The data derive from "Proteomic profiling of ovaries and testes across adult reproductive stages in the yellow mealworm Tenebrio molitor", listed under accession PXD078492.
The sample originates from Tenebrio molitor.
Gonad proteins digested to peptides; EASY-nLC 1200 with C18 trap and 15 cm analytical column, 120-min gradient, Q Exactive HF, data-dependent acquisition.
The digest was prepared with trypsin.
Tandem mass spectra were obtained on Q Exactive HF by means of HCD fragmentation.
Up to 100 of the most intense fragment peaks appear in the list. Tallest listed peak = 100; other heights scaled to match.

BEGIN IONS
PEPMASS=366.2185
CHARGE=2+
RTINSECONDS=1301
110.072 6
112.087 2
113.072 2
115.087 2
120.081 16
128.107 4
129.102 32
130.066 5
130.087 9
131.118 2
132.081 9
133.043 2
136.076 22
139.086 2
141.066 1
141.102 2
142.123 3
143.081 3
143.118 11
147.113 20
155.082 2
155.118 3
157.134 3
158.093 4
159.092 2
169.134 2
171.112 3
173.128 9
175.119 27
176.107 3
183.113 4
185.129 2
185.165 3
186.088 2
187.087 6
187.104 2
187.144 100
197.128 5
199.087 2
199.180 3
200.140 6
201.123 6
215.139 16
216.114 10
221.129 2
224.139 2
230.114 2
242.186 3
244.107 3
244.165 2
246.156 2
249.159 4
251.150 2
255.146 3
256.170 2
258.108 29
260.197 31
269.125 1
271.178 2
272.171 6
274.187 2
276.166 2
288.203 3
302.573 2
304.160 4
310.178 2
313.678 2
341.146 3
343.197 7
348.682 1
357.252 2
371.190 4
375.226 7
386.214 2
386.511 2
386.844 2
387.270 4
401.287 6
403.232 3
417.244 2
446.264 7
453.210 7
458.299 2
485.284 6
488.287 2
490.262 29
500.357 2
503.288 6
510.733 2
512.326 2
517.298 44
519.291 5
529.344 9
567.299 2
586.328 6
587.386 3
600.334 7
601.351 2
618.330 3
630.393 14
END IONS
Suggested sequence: TLAADLK [99%]
Modified residues: none | Monoisotopic mass: 730.4225 Da | Mass error: -0.1 ppm | Matched intensity: 45% | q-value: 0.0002 | Source protein: Apolipophorin (GEV33_014302, A0A8J6LD42) | Residues: 3157-3163 | Taxon: Tenebrio molitor | Measured neutral mass: 730.422 Da | Order taken from the database: T1-L2
Peak identities: y1 = 147.113, y2 = 260.197, y3 = 375.226, y4 = 446.264, y5 = 517.298, b2 = 215.139, y1-H2O = 129.102, y1-NH3 = 130.087, y2-H2O = 242.186, b2-H2O = 197.128, a2 = 187.144, int(AAD) = 258.108, int(LAAD) = 371.190